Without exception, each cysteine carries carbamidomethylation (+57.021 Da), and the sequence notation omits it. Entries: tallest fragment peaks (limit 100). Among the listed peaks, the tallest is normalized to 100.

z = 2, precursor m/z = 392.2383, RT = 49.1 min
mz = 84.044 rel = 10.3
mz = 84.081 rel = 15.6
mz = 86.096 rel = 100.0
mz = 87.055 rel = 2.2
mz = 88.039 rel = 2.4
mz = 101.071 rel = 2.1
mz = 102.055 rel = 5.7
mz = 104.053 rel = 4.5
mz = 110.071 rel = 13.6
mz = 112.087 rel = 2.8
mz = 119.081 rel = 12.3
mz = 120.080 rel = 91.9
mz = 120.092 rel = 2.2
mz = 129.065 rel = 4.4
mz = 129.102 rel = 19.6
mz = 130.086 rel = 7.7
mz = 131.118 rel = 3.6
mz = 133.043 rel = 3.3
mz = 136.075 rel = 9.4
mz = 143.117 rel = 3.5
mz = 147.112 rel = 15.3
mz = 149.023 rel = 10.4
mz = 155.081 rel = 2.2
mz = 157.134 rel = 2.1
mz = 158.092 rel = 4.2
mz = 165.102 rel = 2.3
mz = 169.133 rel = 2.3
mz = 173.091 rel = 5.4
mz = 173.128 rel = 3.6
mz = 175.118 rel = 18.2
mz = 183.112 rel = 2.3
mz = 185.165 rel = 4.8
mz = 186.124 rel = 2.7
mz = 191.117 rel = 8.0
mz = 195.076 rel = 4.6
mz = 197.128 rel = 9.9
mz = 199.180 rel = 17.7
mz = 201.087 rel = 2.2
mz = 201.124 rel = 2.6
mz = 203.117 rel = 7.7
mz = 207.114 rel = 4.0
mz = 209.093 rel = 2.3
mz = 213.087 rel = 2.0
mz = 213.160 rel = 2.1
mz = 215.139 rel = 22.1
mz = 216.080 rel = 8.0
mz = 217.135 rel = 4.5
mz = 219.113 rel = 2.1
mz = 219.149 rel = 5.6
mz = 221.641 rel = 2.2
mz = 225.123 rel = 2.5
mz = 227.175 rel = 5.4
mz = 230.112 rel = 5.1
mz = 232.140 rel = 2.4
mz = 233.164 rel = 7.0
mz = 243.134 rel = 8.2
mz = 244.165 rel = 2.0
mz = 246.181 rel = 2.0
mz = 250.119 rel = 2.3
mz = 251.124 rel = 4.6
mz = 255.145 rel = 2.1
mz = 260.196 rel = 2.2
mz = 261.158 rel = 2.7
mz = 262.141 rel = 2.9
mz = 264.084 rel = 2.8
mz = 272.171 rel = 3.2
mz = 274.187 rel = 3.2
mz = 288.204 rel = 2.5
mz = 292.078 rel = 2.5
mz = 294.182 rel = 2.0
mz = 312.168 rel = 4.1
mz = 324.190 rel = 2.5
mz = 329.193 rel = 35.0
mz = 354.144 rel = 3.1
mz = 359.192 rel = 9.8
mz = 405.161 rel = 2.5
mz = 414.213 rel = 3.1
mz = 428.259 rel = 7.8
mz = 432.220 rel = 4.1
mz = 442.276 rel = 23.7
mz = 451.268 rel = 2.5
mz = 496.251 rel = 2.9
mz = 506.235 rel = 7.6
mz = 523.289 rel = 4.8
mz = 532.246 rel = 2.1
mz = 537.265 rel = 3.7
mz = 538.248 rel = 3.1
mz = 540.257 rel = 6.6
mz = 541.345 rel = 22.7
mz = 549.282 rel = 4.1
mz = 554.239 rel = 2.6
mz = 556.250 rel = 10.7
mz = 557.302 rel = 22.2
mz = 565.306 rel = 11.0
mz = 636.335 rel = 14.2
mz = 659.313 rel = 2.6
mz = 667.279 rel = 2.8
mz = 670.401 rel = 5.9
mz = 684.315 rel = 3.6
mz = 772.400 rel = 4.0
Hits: {"EIVIGPR": "very strong"}
Mods: none | Formula: C35H62N10O10 | Error: -3.8 ppm | Explained intensity: 34% | Cleavages seen: 5 of 6 | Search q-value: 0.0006 | Order not fixed by the main ion series: E1-I2
Assignments: 86.096 is Imm-L/I, 329.193 is y3, 442.276 is y4, 541.345 is y5, 215.139 is a2, 175.118 is y1, 84.044 is Imm-E-H2O, 243.134 is b2, 102.055 is a1, 158.092 is y1-NH3, 312.168 is y3-NH3, 272.171 is y2, 112.087 is Imm-R-NH3, 225.123 is b2-H2O, 324.190 is b3-H2O, 221.641 is y4++, 255.145 is y2-NH3
Probable second peptide in the scan: LCMLYHPDK (3+, m/z 392.85): 147.112 is y1, 262.141 is y2, 359.192 is y3, 405.161 is b3, 496.251 is y4, 659.313 is y5, 772.400 is y6

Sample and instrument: Sample: Cricetulus griseus. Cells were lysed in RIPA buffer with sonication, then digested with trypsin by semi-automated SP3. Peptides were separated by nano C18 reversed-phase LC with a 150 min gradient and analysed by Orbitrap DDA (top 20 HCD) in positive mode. Sample conditions: strain: CHO-K1 (monoclonal antibody producing); material: cells; medium: SFM-II; treatment: temperature shift to 31 °C. Cleaved with trypsin. Mass spectrometer: Orbitrap Eclipse. Fragmentation method: HCD.